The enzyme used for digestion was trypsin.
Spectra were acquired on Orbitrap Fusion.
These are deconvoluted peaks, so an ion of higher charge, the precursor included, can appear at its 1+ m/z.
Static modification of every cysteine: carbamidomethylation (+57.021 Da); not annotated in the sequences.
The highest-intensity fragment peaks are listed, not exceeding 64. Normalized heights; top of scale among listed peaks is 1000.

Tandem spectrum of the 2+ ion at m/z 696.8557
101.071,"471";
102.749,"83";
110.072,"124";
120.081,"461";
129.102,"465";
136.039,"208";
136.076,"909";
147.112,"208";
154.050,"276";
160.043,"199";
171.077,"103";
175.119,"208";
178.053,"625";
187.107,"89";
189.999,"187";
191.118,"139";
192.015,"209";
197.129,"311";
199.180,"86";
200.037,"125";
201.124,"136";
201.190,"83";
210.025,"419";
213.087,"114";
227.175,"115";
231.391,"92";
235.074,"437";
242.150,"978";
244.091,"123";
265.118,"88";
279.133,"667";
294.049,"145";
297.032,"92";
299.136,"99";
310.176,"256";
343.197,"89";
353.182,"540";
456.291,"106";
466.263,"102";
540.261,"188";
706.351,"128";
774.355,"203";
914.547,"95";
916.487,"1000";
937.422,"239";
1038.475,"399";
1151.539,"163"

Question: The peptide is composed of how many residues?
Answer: The peptide is 12 residues long.

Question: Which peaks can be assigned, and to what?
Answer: 147.11 [y1], 310.18 [y2], 540.26 [y4], 774.36 [y6], 937.42 [y7], 1038.48 [y8], 1151.54 [y9], 242.15 [b3], 129.10 [y1-H2O], 101.07 [a2], 120.08 [imm. F], 136.08 [imm. Y]

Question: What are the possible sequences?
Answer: GAILTYSFTEYK [99%]

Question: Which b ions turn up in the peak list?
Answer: b3.

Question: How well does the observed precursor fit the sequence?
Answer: Taking 696.8559 as the calculated m/z, the error equals -0.3 ppm.

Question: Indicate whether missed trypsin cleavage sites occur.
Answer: Zero missed sites.